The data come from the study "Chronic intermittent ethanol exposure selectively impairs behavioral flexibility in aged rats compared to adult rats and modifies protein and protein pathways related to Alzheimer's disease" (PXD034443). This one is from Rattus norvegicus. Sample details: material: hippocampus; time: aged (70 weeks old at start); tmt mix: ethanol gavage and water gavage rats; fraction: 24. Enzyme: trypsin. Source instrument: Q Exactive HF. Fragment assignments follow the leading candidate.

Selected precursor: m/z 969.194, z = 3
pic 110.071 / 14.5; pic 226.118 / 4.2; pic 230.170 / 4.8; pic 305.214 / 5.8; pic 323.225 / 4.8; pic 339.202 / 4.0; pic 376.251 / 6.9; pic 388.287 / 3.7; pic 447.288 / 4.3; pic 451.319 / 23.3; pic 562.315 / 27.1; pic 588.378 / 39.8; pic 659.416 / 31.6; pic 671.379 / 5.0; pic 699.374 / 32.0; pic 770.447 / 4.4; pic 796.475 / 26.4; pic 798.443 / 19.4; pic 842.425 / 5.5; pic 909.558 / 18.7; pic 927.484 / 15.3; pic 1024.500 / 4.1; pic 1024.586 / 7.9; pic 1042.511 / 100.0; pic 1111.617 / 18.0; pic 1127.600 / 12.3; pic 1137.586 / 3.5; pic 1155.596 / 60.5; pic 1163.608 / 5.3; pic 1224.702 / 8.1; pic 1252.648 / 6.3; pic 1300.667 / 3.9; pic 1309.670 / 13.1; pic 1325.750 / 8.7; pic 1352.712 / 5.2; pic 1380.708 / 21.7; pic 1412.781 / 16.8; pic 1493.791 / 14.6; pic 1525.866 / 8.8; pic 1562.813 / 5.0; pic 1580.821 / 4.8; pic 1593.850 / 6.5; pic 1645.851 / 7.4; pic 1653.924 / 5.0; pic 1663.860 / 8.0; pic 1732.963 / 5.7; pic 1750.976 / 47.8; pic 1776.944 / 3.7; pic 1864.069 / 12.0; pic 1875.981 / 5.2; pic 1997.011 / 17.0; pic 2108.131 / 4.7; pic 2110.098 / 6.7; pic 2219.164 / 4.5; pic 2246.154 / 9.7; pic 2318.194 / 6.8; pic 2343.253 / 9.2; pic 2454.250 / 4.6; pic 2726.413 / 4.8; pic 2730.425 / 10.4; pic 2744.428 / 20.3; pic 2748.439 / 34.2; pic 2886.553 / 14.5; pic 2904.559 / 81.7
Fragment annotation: y1 +K[TMTpro] at 451.319, y2 +H at 588.378, y3 +A at 659.416, y4 +H at 796.475, y5 +L at 909.558, y6 +D at 1024.586, y7 +S at 1111.617, y8 +L at 1224.702, y9 +T at 1325.750, y10 +S at 1412.781, y11 +L at 1525.866, y13 +GA at 1653.924, y14 +P at 1750.976, y15 +L at 1864.069, y17 +ED at 2108.131, b1 +[TMTpro]-A at 376.251, b2 +A at 447.288, b3 +D at 562.315, b4 +H at 699.374, b5 +V at 798.443, b6 +E at 927.484, b7 +D at 1042.511, b8 +L at 1155.596, b9 +P at 1252.648, b10 +G at 1309.670, b11 +A at 1380.708, b12 +L at 1493.791, b13 +S at 1580.821, b17 at 1997.011, b18 +L at 2110.098, b20 +HA at 2318.194, y14-H2O at 1732.963, b7-H2O at 1024.500, b8-H2O at 1137.586, b13-H2O at 1562.813, b14-H2O at 1663.860, b15-H2O at 1776.944, a4 at 671.379, a5 at 770.447, a8 at 1127.600, a11 at 1352.712, internal PGA at 226.118, internal LPGA at 339.202, Imm-H at 110.071, whole tag at 305.214
Best match: [TMTpro]-AADHVEDLPGALSTLSDLHAHK[TMTpro]
Estimated probability: 99%
Modified residues: a TMTpro tag on the N-terminus and a TMTpro tag on K22
Monoisotopic mass: 2904.5591 Da
Share of listed intensity explained: 75%
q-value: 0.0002
Observed mass: 2904.560 Da
Stretches of unproven order: none